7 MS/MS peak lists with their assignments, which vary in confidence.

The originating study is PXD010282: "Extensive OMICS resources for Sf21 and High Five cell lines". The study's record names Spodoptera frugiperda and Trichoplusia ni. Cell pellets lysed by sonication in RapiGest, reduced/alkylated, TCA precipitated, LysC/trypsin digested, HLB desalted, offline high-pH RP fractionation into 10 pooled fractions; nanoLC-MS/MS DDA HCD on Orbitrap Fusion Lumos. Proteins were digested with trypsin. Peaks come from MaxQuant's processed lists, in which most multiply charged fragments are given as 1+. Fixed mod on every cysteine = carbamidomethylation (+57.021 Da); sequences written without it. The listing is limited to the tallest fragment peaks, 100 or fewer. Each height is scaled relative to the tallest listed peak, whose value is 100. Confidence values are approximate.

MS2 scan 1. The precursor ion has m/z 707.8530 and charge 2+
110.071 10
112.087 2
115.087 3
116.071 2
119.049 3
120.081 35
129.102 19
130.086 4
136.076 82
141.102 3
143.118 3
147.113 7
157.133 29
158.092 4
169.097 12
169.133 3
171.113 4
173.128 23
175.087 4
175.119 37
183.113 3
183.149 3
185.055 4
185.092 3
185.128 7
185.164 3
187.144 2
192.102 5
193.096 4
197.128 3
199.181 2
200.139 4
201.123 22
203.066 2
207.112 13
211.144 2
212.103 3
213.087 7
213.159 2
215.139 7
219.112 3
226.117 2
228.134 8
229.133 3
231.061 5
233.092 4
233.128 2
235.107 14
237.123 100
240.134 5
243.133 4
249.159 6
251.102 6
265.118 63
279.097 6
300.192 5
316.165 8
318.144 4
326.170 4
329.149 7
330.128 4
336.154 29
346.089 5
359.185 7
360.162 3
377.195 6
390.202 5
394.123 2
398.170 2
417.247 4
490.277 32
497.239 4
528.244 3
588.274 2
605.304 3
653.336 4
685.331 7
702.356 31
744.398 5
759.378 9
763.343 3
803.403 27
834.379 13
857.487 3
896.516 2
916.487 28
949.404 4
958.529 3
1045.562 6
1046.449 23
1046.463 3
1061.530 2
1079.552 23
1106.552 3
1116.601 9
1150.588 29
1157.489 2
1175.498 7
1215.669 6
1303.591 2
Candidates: unassigned
Measured neutral mass: 1413.691 Da

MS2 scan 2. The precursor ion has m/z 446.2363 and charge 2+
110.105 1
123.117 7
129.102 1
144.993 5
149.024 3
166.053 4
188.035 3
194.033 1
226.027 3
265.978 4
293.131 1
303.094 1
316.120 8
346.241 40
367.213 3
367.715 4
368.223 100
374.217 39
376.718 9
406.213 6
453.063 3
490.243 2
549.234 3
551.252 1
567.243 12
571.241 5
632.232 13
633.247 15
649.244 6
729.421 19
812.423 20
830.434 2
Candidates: unknown
Measured neutral mass: 890.458 Da

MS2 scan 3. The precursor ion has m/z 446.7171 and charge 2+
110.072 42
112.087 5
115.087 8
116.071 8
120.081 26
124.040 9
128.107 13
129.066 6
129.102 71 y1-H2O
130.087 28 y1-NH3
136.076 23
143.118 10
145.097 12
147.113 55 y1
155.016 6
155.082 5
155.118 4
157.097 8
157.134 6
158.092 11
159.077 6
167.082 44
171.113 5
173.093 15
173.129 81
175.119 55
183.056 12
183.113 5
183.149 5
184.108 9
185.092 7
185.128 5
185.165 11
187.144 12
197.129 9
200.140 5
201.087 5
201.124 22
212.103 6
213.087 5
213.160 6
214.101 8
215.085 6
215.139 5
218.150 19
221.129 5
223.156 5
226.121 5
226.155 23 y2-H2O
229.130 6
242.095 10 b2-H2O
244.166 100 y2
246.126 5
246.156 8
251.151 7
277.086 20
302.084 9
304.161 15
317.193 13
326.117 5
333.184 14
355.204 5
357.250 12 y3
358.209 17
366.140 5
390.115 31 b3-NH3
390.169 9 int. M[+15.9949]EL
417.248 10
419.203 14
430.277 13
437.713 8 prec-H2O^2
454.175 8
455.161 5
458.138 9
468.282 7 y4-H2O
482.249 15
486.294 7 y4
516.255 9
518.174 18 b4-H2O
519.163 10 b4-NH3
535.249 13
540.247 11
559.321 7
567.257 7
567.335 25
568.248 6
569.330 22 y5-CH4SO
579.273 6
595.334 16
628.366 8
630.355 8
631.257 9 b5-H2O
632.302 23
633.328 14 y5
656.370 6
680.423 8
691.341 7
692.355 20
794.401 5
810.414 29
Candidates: {"QMM[+15.9949]ELPK": "95%"}
Mods: oxidation on M3 | Chemical formula: C37H65N9O12S2 | Measured neutral mass: 891.420 Da | Residues the ladder does not order: Q1-M2

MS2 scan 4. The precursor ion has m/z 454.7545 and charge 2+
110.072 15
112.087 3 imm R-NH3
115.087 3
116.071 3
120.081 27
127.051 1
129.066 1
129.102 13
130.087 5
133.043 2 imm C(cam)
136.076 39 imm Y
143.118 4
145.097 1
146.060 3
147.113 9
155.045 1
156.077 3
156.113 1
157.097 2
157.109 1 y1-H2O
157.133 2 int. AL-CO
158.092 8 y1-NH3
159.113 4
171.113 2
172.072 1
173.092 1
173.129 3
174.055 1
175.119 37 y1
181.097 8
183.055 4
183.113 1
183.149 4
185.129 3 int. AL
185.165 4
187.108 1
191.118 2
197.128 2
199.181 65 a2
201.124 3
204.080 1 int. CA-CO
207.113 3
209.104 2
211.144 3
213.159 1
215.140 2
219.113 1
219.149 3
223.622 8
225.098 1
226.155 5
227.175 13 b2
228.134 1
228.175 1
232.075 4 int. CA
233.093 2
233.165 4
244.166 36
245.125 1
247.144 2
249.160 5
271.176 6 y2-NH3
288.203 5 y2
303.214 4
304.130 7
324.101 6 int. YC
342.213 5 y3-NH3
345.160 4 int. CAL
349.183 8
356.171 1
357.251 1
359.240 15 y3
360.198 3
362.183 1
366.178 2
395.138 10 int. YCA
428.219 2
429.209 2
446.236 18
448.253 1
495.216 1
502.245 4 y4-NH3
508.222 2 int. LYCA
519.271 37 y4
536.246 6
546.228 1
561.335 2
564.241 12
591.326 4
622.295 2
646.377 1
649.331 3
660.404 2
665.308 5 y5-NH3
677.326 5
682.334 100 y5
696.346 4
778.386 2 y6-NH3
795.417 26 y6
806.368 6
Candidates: {"LLYCALR": "98%"}
Mods: only the fixed ones | Chemical formula: C41H69N11O10S | From protein: E3 ubiquitin-protein ligase listerin (LOC126912747, A0A9R0EBW1) | Measured neutral mass: 907.494 Da | Residues the ladder does not order: none

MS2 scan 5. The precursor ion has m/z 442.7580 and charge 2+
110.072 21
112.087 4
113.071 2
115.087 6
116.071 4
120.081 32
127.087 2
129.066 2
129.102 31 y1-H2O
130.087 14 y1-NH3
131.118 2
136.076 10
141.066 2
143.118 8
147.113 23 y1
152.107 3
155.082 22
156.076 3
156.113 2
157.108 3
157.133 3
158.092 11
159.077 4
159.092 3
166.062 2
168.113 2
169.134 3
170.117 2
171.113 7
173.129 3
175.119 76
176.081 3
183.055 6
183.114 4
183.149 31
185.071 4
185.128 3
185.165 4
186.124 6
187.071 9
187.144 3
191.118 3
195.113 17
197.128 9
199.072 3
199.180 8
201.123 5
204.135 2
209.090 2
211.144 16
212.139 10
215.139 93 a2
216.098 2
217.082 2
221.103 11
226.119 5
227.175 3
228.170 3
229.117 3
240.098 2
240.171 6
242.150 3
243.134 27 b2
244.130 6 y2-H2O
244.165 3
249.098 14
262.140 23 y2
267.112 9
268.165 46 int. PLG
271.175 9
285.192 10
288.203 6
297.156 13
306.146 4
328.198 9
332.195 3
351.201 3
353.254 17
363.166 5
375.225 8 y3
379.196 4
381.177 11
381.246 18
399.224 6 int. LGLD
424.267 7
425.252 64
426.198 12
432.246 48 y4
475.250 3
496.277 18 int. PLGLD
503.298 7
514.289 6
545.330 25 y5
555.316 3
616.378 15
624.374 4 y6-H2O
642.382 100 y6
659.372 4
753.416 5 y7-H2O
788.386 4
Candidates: {"LEPLGLDK": "50%", "LEPLGIDK": "50%"}
Measured neutral mass: 883.501 Da

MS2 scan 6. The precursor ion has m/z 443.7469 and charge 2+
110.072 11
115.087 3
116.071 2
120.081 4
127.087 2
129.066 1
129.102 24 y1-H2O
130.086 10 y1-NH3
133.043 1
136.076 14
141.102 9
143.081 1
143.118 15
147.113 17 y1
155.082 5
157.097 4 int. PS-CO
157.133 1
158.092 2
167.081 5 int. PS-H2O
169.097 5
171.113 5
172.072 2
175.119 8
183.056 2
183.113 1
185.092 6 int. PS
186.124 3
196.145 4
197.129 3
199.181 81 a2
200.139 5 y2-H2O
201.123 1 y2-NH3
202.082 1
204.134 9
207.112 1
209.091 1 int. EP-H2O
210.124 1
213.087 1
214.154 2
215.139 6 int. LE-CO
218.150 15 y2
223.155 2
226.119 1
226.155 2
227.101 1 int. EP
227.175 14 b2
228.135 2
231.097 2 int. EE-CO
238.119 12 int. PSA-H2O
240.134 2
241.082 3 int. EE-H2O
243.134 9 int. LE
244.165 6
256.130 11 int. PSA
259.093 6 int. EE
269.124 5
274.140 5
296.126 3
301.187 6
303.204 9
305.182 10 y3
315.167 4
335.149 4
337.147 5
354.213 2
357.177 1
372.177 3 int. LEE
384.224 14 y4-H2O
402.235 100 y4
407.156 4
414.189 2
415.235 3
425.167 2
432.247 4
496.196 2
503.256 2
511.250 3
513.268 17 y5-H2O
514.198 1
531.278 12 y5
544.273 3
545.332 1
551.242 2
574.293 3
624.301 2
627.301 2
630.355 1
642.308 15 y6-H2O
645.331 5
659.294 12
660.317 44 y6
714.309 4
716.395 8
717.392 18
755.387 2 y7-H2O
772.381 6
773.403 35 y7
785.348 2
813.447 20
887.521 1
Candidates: {"ILEEPSAK": "99%"}
Mods: none | Chemical formula: C39H67N9O14 | Measured neutral mass: 885.479 Da | Residues the ladder does not order: none

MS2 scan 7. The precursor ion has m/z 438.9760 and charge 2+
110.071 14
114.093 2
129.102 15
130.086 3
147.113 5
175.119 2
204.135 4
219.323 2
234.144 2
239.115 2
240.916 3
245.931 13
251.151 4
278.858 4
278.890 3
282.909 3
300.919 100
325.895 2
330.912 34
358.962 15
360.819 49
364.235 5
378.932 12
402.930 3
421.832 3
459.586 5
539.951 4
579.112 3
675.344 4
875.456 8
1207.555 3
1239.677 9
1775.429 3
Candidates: unknown
Measured neutral mass: 875.937 Da